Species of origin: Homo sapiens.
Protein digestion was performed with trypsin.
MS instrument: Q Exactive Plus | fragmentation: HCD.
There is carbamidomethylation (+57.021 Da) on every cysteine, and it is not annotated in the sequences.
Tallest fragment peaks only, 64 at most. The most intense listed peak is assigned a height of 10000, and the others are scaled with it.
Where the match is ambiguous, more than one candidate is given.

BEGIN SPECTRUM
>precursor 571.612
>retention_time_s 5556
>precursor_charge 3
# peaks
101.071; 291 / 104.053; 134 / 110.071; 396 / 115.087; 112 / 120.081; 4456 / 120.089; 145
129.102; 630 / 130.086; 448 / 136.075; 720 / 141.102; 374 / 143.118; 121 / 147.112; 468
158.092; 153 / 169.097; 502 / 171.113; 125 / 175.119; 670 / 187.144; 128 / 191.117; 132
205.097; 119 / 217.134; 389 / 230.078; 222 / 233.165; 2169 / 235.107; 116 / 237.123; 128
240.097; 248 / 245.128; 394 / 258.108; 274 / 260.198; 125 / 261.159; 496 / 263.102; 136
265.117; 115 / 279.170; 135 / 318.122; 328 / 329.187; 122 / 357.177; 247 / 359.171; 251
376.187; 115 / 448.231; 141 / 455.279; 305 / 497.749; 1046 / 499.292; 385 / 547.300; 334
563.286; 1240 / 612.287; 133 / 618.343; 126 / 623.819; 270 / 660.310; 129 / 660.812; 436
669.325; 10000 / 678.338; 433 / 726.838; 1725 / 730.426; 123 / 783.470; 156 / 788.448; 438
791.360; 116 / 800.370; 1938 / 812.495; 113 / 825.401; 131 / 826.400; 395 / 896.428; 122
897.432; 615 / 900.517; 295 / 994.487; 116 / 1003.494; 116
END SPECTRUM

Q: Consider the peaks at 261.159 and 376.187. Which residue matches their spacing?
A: With a residue mass of 115.027, aspartate (D) matches the gap of 115.028.

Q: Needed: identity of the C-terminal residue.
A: That is arginine (R).

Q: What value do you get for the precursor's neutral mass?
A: 1711.814 Da, which is the difference m/z − 1.00728 multiplied by 3.

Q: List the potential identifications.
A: IFDPDRYQMVICR, 99%

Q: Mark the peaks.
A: 101.071 = Q immonium | 104.053 = M immonium | 120.081 = F immonium | 136.075 = Y immonium | 158.092 = y1-NH3 | 175.119 = y1 | 233.165 = a2 | 235.107 = int. FD-CO | 261.159 = b2 | 263.102 = int. FD | 318.122 = y2-NH3 | 376.187 = b3 | 448.231 = y3 | 547.300 = y4 | 563.286 = y8 2+ | 612.287 = y9-NH3 2+ | 660.310 = int. PDRYQ | 660.812 = y10-NH3 2+ | 669.325 = y10 2+ | 678.338 = y5 | 726.838 = y11 2+ | 791.360 = y12-H2O 2+ | 800.370 = y12 2+

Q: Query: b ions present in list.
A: b2 and b3.

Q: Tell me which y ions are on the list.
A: y1, y3, y4, y5, y8, y10, y11 and y12.

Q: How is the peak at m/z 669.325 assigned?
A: Identity of m/z 669.325: y10 2+ - the last 10 residues (PDRYQMVICR), charge 2+.

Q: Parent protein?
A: EPM2A-interacting protein 1 (EPM2AIP1, Q7L775), residues 454 to 466.